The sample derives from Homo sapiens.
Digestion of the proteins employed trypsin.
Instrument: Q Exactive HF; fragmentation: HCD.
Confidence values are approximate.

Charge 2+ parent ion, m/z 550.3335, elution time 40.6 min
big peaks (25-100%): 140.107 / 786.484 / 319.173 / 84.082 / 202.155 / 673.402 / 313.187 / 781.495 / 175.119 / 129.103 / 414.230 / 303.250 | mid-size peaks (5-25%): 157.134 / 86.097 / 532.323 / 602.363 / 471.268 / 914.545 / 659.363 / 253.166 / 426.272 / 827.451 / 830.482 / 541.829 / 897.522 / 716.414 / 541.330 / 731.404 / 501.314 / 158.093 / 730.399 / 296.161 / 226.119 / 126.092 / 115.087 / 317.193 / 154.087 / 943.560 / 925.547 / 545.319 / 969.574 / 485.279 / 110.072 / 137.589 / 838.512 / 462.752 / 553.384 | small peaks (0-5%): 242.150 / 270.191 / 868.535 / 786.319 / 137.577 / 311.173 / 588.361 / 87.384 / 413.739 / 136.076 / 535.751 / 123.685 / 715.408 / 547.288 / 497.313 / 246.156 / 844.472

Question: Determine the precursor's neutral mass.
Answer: 1098.652 Da, found by subtracting 1.00728 from the m/z and multiplying the difference by 2.

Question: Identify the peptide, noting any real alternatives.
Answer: IRVK(+56.03)LDGSR
Estimated confidence: probable, 90%

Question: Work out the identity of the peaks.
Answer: imm. L/I 86.097, y1-NH3+ 158.093, y1+ 175.119, b2-NH3+ 253.166, b2+ 270.191, y3+ 319.173, y8-NH3++ 485.279, parent-H2O++ 541.330, parent-NH3++ 541.829, y5+ 547.288, b4+ 553.384, y6+ 731.404, b6+ 781.495, y7+ 830.482, b7+ 838.512, b8+ 925.547

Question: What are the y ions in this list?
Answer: y1, y3, y5, y6 and y7.

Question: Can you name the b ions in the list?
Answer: b2, b4, b6, b7 and b8.